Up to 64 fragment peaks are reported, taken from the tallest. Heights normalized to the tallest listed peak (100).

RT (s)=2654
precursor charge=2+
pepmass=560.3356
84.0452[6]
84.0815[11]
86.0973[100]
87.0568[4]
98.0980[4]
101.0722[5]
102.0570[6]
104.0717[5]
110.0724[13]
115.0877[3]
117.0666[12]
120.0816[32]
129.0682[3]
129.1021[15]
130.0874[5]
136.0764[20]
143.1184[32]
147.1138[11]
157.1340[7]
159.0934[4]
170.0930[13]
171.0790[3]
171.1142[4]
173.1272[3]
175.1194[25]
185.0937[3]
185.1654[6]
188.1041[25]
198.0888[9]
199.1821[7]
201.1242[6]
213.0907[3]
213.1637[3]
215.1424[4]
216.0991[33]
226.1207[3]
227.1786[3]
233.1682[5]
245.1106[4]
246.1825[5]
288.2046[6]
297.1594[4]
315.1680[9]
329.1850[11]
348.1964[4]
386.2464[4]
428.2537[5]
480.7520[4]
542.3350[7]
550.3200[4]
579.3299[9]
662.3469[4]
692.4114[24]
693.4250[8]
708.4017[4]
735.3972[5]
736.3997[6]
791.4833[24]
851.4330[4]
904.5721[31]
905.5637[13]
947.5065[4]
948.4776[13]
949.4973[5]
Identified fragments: 175.12 y_1, 288.20 y_2, 579.33 y_4, 692.41 y_5, 791.48 y_6, 904.57 y_7, 216.10 b_2, 329.19 b_3, 428.25 b_4, 198.09 b_2-18, 117.07 a_1, 188.10 a_2, 84.05 immonium Q-17, 86.10 immonium L/I, 101.07 immonium Q, 136.08 immonium Y
Match: [Carbamidomethyl]-SALVLQYLR (confidence 70%)

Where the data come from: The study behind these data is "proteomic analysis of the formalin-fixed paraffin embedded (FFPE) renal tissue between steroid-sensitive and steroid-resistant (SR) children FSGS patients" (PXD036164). The analysed material came from Homo sapiens. Pediatric focal segmental glomerulosclerosis patients were compared by steroid response to find proteins and pathways linked to steroid resistance. Formalin-fixed paraffin-embedded renal biopsies from steroid-sensitive and steroid-resistant patients were profiled by label-free LC-MS/MS proteomics. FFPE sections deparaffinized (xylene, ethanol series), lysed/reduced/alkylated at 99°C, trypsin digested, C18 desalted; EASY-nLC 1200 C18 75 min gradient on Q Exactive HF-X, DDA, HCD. Recorded for this sample: material: kidney biopsy, formalin-fixed paraffin-embedded; clinical group: focal segmental glomerulosclerosis (children). Digestion was done with trypsin. The technique used to fragment the peptides was HCD.